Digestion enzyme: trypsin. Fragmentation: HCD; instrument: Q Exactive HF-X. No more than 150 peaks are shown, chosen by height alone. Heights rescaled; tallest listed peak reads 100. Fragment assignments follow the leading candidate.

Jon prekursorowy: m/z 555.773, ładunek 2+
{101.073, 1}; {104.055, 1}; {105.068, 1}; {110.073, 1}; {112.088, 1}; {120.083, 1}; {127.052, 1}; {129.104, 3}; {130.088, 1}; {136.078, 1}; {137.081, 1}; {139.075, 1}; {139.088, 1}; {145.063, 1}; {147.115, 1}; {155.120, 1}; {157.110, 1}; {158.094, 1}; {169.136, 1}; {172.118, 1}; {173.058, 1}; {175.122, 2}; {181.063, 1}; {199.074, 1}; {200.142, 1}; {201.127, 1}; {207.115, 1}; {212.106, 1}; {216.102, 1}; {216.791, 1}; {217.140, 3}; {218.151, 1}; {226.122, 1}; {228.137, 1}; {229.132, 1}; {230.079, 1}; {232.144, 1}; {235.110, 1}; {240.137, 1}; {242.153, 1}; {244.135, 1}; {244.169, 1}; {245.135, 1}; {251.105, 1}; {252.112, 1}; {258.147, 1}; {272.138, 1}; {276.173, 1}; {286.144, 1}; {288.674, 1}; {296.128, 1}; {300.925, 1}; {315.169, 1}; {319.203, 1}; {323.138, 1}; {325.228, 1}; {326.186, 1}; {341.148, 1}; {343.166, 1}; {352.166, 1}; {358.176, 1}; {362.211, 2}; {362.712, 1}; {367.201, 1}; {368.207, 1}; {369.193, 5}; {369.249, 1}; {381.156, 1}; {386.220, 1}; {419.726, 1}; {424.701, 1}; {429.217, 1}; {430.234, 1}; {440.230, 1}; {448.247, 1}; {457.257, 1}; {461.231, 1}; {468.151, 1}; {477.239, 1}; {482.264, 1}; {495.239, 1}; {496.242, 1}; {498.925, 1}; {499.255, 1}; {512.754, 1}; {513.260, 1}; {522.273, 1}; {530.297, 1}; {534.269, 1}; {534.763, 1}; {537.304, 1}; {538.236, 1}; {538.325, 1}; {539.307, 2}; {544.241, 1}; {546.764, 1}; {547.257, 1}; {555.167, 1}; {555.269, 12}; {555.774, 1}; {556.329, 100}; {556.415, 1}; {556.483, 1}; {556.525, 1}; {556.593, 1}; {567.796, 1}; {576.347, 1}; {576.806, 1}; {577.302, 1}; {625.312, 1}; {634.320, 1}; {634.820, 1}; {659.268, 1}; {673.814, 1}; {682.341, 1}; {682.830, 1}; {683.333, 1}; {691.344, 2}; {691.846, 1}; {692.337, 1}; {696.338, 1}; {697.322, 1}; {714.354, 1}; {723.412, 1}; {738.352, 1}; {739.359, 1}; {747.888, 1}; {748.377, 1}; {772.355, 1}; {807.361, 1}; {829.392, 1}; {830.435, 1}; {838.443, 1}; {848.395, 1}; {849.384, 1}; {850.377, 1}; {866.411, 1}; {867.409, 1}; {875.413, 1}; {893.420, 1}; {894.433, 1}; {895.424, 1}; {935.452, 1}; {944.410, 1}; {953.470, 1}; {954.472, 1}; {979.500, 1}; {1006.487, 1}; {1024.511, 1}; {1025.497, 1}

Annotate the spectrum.
147.115 (y1 +K); 367.201 (y3 +GY); 496.242 (y4 +E); 738.352 (y6 +NQ); 866.411 (y7 +Q); 979.500 (y8 +I); 245.135 (b2 +MI); 129.104 (y1-H2O); 130.088 (y1-NH3); 848.395 (y7-H2O); 849.384 (y7-NH3); 424.701 (y7-H2O++); 217.140 (a2); 546.764 (p-H2O++); 547.257 (p-NH3++); 555.774 (p++); 101.073 (immonium Q); 104.055 (immonium M); 136.078 (immonium Y); 137.081 (immonium Y isotope); 368.207 (y3 isotope); 739.359 (y6 isotope); 867.409 (y7 isotope)

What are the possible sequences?
MIQNQEGYK
ID confidence: very high, 99%

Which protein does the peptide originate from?
Magnesium transporter (CKN69_12575, A0A2R8A1N5, Carnobacterium divergens), residues 120 to 128.

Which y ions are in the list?
y1, y3, y4, y6, y7 and y8.